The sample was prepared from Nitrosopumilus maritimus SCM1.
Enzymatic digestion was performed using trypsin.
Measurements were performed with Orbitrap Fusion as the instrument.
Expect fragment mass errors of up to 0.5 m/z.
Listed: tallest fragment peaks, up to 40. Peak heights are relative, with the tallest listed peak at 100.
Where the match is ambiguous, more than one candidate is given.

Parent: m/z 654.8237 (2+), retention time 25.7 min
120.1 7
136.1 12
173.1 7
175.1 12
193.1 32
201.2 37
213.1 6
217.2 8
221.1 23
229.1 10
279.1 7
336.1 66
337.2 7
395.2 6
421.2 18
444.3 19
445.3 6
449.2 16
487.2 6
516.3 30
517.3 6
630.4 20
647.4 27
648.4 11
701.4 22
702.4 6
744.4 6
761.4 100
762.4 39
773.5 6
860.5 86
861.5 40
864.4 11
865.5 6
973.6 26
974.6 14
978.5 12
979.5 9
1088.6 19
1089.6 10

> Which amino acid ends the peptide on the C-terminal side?
That is arginine (R).

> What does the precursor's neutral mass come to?
Neutral mass = 2 × (m/z − 1.00728) = 1307.633 Da.

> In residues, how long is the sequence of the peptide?
It contains 12 residues.

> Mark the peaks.
136.1 [imm. Y], 175.1 [y1], 193.1 [a2], 221.1 [b2], 336.1 [b3], 421.2 [a4], 449.2 [b4], 487.2 [y9++], 516.3 [y5], 517.3 [y5 isotope], 630.4 [y6-NH3], 647.4 [y6], 648.4 [y6 isotope], 744.4 [y7-NH3], 761.4 [y7], 762.4 [y7 isotope], 860.5 [y8], 861.5 [y8 isotope], 973.6 [y9], 974.6 [y9 isotope], 1088.6 [y10], 1089.6 [y10 isotope]

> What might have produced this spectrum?
GYDIVNMGNAVR (confidence 0.99)

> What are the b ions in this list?
b2, b3 and b4.

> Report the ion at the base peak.
m/z 761.4 = y7; the last 7 residues (NMGNAVR), charge 1+.

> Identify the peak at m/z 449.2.
m/z 449.2 is due to b4, that is, the first 4 residues (GYDI), charge 1+.

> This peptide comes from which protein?
Dephospho-CoA kinase, CoaE (Nmar_1780, A9A3X6), residues 42 to 53.